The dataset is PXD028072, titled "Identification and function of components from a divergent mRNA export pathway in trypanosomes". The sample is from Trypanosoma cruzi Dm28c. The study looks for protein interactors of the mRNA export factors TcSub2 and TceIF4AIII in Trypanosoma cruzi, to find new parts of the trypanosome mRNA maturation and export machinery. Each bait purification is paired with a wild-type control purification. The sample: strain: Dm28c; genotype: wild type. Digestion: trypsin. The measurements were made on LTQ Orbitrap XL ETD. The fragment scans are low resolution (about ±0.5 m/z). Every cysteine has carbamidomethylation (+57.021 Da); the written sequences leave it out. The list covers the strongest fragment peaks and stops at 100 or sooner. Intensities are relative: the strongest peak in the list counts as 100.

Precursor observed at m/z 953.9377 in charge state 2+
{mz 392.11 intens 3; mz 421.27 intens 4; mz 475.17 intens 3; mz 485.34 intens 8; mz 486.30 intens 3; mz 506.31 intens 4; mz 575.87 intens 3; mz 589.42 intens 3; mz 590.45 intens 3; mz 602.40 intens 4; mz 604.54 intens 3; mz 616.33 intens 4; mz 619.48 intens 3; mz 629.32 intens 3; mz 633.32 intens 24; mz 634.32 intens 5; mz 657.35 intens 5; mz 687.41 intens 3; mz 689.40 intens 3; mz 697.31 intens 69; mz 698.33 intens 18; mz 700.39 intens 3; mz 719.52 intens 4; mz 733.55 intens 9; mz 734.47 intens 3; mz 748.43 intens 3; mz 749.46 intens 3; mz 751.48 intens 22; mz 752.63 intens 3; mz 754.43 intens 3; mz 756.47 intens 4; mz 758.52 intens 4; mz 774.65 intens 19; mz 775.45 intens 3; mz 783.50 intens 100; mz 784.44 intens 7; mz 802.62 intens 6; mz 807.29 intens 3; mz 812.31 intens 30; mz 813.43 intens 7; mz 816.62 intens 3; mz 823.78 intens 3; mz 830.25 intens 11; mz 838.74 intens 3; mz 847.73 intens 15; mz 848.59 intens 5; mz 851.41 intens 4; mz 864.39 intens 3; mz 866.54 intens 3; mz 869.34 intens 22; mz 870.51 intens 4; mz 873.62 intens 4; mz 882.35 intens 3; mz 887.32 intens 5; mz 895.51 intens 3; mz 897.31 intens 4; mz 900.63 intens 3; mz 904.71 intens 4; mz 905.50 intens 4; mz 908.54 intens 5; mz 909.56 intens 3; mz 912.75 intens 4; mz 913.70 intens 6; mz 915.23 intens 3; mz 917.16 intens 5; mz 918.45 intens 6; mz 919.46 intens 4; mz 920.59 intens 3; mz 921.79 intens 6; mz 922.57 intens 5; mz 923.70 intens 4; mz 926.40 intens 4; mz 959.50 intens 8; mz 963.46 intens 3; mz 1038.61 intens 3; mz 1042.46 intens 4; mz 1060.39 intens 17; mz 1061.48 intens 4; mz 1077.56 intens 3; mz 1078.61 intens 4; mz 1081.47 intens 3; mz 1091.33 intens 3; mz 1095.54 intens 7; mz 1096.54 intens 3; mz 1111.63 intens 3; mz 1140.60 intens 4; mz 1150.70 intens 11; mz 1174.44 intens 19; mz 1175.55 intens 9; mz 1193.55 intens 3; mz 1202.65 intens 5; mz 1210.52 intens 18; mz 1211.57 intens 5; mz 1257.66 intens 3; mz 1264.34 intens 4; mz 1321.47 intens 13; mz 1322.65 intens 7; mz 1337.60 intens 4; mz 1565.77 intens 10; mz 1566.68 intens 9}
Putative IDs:
1) VLEPFFNTFDPDYM(ox)R	0.99
Elemental formula: C89H123N19O26S | Mass error: +0.1 ppm | Intensity explained: 55% | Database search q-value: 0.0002 | Source protein: H(+)-transporting two-sector ATPase (TCDM_02498, V5BW59) | Location: 455-469 | Observed mass: 1905.861 Da | Residues whose order the peaks leave open: V1-E3, P4-F5, P11-D12, Y13-R15
Labelled peaks: 485.34: y3, 697.31: y5, 812.31: y6, 959.50: y7, 1060.39: y8, 1174.44: y9, 1321.47: y10, 1565.77: y12, 783.50: y12^2+, 733.55: b6, 1095.54: b9, 1210.52: b10, 1042.46: y8-18, 421.27: b4-18, 830.25: b7-17, 1077.56: b9-18, 1078.61: b9-17, 1193.55: b10-17, 847.73: y13^2+ or b7, 486.30: y3 13C, 698.33: y5 13C, 734.47: b6 13C, 813.43: y6 13C, 1061.48: y8 13C, 1096.54: b9 13C, 1175.55: y9 13C, 1211.57: b10 13C, 1322.65: y10 13C, 1566.68: y12 13C